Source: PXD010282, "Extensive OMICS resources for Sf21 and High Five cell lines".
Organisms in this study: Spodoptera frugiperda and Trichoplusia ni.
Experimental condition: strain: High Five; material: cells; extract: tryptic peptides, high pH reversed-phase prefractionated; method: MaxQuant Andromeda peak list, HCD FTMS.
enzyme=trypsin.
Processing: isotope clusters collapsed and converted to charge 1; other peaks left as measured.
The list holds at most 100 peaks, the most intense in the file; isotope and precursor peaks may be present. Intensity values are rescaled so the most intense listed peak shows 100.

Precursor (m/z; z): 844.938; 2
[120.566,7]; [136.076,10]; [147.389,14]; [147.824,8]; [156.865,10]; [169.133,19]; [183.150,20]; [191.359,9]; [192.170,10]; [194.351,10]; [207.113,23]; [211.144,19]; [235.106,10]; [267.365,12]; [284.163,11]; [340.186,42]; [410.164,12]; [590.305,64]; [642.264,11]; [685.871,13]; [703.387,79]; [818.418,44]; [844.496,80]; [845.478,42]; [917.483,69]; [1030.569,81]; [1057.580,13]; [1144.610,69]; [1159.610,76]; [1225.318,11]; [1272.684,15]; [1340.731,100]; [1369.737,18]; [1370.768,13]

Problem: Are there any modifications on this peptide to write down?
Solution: The answer is no.

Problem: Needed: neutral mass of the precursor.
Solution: Mass (neutral) 1687.861 Da, computed as (m/z − 1.00728) × 2.

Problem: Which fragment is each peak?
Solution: y(5) = 590.31, y(6) +L = 703.39, y(7) +D = 818.42, y(8) +V = 917.48, y(9) +I = 1030.57, y(10) +E = 1159.61, y(11) +L = 1272.68, y(12) +P = 1369.74, PL-CO internal = 183.15, PL internal = 211.14, PLE internal = 340.19

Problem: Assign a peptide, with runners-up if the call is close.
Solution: TSMPLEIVDLPGFNR (prob. 0.99)